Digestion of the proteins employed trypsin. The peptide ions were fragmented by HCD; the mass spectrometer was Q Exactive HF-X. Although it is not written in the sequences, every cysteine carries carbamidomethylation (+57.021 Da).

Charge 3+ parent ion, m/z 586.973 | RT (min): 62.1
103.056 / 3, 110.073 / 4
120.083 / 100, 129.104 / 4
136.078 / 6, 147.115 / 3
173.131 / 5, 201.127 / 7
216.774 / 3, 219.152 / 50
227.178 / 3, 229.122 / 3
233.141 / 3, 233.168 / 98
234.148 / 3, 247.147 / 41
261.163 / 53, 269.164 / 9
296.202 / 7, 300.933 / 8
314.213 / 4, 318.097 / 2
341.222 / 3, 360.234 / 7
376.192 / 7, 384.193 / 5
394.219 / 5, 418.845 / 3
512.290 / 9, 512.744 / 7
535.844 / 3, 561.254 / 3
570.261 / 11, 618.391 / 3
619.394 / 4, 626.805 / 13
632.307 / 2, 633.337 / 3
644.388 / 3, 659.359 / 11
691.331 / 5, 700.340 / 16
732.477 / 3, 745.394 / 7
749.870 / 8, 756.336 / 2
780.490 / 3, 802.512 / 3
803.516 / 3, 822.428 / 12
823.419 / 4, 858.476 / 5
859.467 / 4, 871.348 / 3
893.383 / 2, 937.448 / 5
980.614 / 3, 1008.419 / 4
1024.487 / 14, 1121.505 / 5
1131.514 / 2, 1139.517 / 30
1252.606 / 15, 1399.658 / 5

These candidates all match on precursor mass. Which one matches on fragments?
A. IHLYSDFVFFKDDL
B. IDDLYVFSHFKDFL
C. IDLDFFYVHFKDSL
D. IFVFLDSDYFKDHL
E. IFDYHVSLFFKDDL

Chosen: D (IFVFLDSDYFKDHL). The b and y ion matches total 0 for A, 1 for B, 1 for C, 15 for D and 3 for E.

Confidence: very strong, 99%
Ions assigned: 110.073 is imm(H), 120.083 is imm(F), 136.078 is imm(Y), 201.127 is int(LD-CO), 219.152 is int(FV-CO), 229.122 is int(LD), 233.168 is a2+, 247.147 is int(FV), 261.163 is b2+, 269.164 is y2+, 318.097 is int(DSD), 360.234 is b3+, 376.192 is int(FLD), 384.193 is y3+, 394.219 is int(FVF), 512.290 is y4+, 512.744 is y8++, 561.254 is y9-H2O++, 570.261 is y9++, 626.805 is y10++, 659.359 is y5+, 691.331 is y11-H2O++, 700.340 is y11++, 749.870 is y12++, 822.428 is y6+, 937.448 is y7+, 1024.487 is y8+, 1121.505 is y9-H2O+, 1139.517 is y9+, 1252.606 is y10+, 1399.658 is y11+